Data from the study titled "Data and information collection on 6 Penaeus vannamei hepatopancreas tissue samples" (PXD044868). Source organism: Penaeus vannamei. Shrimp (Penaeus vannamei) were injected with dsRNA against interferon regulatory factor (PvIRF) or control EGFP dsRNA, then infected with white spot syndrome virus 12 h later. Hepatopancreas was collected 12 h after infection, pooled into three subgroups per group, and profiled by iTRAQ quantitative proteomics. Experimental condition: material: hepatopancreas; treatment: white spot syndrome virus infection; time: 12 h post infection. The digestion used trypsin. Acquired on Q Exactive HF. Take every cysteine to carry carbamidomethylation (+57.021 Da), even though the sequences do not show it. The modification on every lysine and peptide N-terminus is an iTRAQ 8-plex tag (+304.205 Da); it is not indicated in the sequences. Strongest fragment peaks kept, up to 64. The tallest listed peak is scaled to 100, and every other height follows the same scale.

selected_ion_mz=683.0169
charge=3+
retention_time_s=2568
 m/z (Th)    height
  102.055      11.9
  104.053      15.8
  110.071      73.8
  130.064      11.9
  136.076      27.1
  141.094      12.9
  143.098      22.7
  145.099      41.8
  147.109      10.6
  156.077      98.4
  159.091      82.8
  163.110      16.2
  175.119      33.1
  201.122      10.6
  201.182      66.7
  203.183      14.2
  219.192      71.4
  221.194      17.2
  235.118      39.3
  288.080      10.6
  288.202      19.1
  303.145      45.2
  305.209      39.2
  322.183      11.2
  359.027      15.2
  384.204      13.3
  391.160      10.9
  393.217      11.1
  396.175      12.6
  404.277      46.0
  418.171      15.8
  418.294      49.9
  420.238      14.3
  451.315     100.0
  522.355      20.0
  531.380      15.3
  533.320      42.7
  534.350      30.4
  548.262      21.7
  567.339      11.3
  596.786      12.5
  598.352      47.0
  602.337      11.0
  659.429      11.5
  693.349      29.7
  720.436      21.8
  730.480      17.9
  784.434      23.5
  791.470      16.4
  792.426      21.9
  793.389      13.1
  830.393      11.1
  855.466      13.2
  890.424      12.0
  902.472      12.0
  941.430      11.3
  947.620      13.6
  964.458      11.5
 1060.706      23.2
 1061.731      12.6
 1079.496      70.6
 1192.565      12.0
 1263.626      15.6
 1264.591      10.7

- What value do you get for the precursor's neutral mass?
  The expression (m/z − 1.00728) × 3 evaluates to 2046.029 Da.

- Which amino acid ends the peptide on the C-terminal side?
  K, lysine.

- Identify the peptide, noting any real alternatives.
  VECVGDDIAWM(ox)K
Confidence: 99%
Other candidates: n/a

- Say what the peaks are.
  imm E at 102.055, imm M at 104.053, imm W at 159.091, int GDD at 288.080, whole tag at 305.209, y(3)-NH3^2 at 384.204, b(1) at 404.277, y(1) at 451.315, b(2) at 533.320, y(2)-CH4SO at 534.350, y(2) at 598.352, b(3) at 693.349, y(3) at 784.434, y(4)-CH4SO at 791.470, b(4) at 792.426, y(4) at 855.466, b(6) at 964.458, b(7) at 1079.496, b(8) at 1192.565, b(9) at 1263.626

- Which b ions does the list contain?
  b1, b2, b3, b4, b6, b7, b8 and b9.

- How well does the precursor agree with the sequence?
  Against the calculated m/z of 683.0198, the error is -4.2 ppm.